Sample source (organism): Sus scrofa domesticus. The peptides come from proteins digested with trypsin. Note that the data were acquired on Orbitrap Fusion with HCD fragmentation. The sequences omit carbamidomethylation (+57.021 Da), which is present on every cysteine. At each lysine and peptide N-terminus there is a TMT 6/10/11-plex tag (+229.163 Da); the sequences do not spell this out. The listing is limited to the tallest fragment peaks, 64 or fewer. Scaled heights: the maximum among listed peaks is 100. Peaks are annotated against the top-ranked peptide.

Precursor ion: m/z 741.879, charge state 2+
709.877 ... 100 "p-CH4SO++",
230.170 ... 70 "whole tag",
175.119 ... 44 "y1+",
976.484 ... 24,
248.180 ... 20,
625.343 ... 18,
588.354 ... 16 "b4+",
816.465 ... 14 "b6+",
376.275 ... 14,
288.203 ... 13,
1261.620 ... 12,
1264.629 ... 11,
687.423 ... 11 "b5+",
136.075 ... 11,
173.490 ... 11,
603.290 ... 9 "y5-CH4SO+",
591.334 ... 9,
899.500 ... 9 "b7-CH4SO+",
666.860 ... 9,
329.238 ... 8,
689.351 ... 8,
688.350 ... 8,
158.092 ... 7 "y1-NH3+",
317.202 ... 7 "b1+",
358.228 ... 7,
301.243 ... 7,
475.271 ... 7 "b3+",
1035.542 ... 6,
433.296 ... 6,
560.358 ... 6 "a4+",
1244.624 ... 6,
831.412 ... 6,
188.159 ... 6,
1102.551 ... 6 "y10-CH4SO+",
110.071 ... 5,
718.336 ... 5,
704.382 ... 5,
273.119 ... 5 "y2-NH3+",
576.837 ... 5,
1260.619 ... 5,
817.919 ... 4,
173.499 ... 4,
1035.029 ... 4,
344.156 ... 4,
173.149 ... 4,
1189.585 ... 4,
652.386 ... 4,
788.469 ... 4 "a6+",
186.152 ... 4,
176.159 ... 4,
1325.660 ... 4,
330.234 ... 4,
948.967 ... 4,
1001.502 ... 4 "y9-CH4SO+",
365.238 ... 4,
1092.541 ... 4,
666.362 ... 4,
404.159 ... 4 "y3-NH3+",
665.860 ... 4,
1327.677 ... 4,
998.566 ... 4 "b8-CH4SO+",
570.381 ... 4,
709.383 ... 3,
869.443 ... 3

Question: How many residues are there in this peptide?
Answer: 11 residues long.

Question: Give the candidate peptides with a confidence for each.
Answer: STGIVEM[Oxidation]VMDR
Conf.: 0.95

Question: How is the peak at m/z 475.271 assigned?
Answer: m/z 475.271 = b3+; the first 3 residues (STG), charge 1+.

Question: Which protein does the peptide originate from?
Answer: Myomesin 2 (MYOM2, A0A8D1E6J6), residues 1091 to 1101 (not unique: other genes encoding it, 1).

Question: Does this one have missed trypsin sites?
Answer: None present.

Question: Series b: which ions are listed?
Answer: b1, b3, b4, b5 and b6.